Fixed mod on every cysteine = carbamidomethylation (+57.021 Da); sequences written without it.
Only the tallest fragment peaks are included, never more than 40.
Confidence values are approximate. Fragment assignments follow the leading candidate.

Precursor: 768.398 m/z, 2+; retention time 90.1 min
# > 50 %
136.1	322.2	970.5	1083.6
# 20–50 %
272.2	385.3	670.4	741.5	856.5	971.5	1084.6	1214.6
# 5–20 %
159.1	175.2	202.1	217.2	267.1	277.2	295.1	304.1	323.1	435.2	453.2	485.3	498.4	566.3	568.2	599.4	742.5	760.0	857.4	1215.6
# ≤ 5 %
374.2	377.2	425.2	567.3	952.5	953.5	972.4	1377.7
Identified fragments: y(1) +R = 175.2, y(2) +P = 272.2, y(3) +L = 385.3, y(4) +I = 498.4, y(5) +T = 599.4, y(6) +A = 670.4, y(7) +A = 741.5, y(8) +D = 856.5, y(9) +N = 970.5, y(10) +I = 1083.6, y(11) +M = 1214.6, y(12) +Y = 1377.7, b(2) +SA = 159.1, b(3) +Y = 322.2, b(4) +M = 453.2, b(5) +I = 566.3, y(9)-H2O = 952.5, y(9)-NH3 = 953.5, b(3)-H2O = 304.1, b(4)-H2O = 435.2, a(4) = 425.2, imm(Y) = 136.1, y(7)+i = 742.5, y(8)+i = 857.4, y(9)+i = 971.5, y(10)+i = 1084.6, y(11)+i = 1215.6
First choice: SAYMINDAATILPR
Confidence in the match: 99%
Could also be: none in contention
Modified residues: none; Chemical formula: C67H110N18O21S; Calculated monoisotopic mass: 1534.7814 Da; Cleavages seen: 12 of 13; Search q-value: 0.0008; Residues whose order the peaks leave open: S1-A2

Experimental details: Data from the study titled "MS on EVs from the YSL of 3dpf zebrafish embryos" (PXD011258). The material is from Danio rerio. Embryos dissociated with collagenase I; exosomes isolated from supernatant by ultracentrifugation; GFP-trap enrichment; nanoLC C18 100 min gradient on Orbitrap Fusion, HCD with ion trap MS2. Experimental condition: material: extracellular vesicles. Enzyme: trypsin. Note that the data were acquired on LTQ Orbitrap with HCD fragmentation. Fragments were measured at unit resolution, so match them within 0.5 m/z.